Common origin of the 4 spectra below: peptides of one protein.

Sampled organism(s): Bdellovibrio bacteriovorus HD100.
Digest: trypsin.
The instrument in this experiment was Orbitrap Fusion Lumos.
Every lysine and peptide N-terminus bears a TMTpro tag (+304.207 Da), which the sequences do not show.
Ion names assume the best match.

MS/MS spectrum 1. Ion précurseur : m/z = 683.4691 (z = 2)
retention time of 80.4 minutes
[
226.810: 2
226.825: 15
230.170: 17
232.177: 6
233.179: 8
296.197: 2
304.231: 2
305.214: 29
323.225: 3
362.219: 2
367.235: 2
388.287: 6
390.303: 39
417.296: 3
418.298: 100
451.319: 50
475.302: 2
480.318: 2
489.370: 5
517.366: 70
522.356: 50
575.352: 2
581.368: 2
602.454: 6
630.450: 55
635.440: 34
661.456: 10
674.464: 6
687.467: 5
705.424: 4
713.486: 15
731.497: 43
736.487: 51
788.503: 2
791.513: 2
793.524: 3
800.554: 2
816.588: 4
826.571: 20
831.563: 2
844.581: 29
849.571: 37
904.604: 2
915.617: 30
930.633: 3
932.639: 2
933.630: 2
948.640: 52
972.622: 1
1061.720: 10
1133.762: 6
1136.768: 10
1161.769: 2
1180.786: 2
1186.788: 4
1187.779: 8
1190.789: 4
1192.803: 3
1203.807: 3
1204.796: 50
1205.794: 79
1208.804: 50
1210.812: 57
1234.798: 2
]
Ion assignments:
- y1, 451.32
- y2, 522.36
- y3, 635.44
- y4, 736.49
- y5, 849.57
- y6, 948.64
- b1, 418.30
- b2, 517.37
- b3, 630.45
- b4, 731.50
- b5, 844.58
- b6, 915.62
- y5-H2O, 831.56
- y6-H2O, 930.63
- b4-H2O, 713.49
- b5-H2O, 826.57
- a1, 390.30
- a2, 489.37
- a3, 602.45
- a5, 816.59
- parent-H2O++, 674.46
- intact tag, 305.21
Interpretation: IVLTLAK - high, 99%

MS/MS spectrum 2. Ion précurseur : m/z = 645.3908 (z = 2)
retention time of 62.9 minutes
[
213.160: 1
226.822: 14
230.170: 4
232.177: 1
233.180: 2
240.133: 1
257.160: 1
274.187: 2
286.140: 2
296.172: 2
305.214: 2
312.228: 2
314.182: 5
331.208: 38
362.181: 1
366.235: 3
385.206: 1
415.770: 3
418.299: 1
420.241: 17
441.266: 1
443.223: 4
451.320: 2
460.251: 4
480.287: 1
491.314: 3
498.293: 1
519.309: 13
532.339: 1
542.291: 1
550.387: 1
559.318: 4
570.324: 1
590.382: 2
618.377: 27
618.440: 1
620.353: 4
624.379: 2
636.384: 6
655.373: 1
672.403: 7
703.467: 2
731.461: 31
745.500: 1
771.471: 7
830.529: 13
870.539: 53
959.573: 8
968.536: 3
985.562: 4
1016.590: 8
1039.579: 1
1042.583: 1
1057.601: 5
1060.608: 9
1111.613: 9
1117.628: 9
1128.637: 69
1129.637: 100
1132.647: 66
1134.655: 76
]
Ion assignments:
- y2, 274.19
- y3, 331.21
- y4, 460.25
- y5, 559.32
- y6, 672.40
- y7, 771.47
- y8, 870.54
- b1, 420.24
- b2, 519.31
- b3, 618.38
- b4, 731.46
- b5, 830.53
- b6, 959.57
- b7, 1016.59
- y2-NH3, 257.16
- y3-NH3, 314.18
- y4-NH3, 443.22
- y5-NH3, 542.29
- y6-NH3, 655.37
- a2, 491.31
- a3, 590.38
- a4, 703.47
- parent-H2O++, 636.38
- internal VEG, 286.14
- internal VVL, 312.23
- internal VEGV, 385.21
- internal VLVE, 441.27
- intact tag, 305.21
Interpretation: DVVLVEGVR - high, 99%

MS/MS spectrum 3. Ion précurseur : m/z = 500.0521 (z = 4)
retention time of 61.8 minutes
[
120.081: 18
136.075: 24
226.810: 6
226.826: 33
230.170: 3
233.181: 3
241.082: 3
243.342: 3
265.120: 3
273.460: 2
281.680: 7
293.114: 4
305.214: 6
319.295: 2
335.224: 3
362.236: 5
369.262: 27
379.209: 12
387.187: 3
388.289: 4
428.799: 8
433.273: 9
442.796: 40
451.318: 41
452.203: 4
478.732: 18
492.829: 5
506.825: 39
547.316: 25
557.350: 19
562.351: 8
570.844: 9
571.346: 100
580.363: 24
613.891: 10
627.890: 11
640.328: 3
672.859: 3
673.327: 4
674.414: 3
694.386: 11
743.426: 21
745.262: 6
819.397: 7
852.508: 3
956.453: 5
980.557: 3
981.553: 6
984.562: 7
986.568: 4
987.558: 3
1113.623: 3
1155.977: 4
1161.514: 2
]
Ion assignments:
- y1, 451.32
- y2, 580.36
- y3, 743.43
- b1++, 369.26
- b2++, 442.80
- b3++, 506.83
- b4++, 571.35
- b5++, 627.89
- y2-H2O, 562.35
- y2-H2O++, 281.68
- internal YE-CO, 265.12
- internal YE, 293.11
- F immonium, 120.08
- Y immonium, 136.08
- intact tag, 305.21
Interpretation: KFQEIYEK - high, 99%

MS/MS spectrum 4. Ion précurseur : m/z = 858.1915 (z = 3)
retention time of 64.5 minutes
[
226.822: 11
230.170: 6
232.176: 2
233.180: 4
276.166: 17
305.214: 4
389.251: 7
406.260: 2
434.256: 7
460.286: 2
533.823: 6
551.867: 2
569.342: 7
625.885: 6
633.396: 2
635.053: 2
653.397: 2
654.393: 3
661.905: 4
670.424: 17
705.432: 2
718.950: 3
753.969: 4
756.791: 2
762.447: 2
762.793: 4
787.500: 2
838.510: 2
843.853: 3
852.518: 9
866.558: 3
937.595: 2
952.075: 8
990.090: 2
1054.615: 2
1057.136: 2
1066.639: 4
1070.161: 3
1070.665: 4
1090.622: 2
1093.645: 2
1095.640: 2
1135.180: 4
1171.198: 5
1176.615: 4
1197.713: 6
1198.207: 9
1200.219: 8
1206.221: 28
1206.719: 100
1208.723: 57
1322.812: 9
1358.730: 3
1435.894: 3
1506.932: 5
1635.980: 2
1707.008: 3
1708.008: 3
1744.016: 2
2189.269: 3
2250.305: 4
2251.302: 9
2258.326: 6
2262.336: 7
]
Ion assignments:
- y3, 389.25
- y4, 460.29
- y6, 670.42
- y7++, 551.87
- y8++, 633.40
- y9, 1322.81
- y9++, 661.91
- y10, 1435.89
- y11, 1506.93
- y11++, 753.97
- y12, 1635.98
- y13, 1707.01
- y14++, 1070.16
- b1, 434.26
- b2, 866.56
- b3, 937.60
- b4, 1066.64
- b4++, 533.82
- b5++, 569.34
- b6++, 625.89
- b7++, 654.39
- b9++, 952.08
- b11++, 1057.14
- y6-NH3, 653.40
- a1, 406.26
- parent-NH3+++, 852.52
- intact tag, 305.21
- y14++ isotope, 1070.67
- y13 isotope, 1708.01
Interpretation: EKAEALGYKPLATIR - high, 99%

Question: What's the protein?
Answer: Acetyl-CoA acyltransferase (Bd1835, Q6MM13).

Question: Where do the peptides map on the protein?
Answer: DVVLVEGVR (6-14), KFQEIYEK (131-138), EKAEALGYKPLATIR (299-313), IVLTLAK (411-417).

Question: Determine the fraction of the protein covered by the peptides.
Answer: 9% of the protein: 39 of 447 residues.